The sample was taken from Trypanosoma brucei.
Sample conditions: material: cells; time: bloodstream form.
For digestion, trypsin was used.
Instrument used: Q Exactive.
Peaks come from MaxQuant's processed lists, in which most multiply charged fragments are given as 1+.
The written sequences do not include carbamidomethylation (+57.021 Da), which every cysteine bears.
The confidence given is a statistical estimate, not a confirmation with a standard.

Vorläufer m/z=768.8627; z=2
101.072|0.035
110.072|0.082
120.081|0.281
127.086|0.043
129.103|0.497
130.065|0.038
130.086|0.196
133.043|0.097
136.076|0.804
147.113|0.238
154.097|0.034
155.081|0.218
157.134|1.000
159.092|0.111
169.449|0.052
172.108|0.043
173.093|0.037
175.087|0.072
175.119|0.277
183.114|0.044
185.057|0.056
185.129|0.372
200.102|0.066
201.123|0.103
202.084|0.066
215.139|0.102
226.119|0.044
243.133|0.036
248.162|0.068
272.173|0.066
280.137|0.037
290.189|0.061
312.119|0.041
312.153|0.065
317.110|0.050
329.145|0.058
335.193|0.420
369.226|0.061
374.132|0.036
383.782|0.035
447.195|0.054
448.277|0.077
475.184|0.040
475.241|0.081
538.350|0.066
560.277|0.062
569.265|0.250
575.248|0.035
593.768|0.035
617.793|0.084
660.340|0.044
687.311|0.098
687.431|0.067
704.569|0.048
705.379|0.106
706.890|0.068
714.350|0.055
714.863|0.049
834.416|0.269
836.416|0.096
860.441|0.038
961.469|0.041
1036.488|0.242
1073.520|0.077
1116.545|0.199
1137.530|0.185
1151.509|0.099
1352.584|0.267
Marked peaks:
147.11 → y_1 +K
248.16 → y_2 +T
335.19 → y_3 +S
448.28 → y_4 +L
705.38 → y_6 +EQ
834.42 → y_7 +E
1036.49 → y_8 +W[Oxidation]
1151.51 → y_9 +D
1352.58 → y_11 +SN
185.13 → b_2 +AI
129.10 → y_1-H2O
130.09 → y_1-NH3
157.13 → a_2
317.11 → int SND
101.07 → imm. Q
159.09 → imm. W
Call: AISNDW[Oxidation]EEQLSTK [leaning]
Neutral mass: 1535.711 Da